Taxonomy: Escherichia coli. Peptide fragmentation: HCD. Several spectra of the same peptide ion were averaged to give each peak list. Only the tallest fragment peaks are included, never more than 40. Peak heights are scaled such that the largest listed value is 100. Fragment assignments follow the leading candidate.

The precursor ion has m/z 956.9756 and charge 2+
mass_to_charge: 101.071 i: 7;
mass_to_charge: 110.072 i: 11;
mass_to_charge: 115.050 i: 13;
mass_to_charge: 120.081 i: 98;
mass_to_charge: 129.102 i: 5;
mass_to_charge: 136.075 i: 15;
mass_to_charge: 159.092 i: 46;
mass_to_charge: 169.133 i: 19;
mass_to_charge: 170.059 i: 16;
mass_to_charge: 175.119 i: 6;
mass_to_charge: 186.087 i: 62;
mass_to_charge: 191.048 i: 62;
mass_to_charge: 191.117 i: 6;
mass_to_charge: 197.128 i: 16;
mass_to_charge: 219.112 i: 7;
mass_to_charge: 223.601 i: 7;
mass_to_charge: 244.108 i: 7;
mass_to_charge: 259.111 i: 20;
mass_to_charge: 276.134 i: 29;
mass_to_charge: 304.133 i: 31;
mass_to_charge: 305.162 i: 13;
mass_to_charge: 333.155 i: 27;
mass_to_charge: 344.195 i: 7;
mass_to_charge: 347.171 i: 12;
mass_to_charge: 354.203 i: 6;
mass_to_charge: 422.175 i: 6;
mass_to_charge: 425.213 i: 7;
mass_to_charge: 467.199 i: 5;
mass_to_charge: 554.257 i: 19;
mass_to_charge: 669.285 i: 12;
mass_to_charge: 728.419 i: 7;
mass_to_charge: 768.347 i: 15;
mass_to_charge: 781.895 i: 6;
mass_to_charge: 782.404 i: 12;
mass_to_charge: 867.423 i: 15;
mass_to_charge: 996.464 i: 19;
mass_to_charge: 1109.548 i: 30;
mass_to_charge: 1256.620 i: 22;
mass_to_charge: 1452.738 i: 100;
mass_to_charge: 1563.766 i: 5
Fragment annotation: imm. Q = 101.071, b_1 = 115.050, imm. F = 120.081, imm. Y = 136.075, internal PV-CO = 169.133, y_1 = 175.119, b_2 = 186.087, internal AF-CO = 191.117, internal PV = 197.128, internal AF = 219.112, internal FQ = 276.134, a_3 = 305.162, b_3 = 333.155, internal PVF = 344.195, internal AFQ = 347.171, y_3 = 425.213, y_4 = 554.257, y_5 = 669.285, y_6 = 768.347, y_13-H2O++ = 781.895, y_7 = 867.423, y_8 = 996.464, y_9 = 1109.548, y_10 = 1256.620, y_12 = 1452.738, y_13-NH3 = 1563.766
Candidate: [Carbamyl]-AAFQPVFLEVVDESYR [high, 99%]
Mods: carbamylation on the N-terminus; Chemical formula: C88H129N21O27; Bond coverage: 13 of 15; From protein: DNA-binding transcriptional regulator BolA (bolA, P0ABE2); Protein positions: 13-28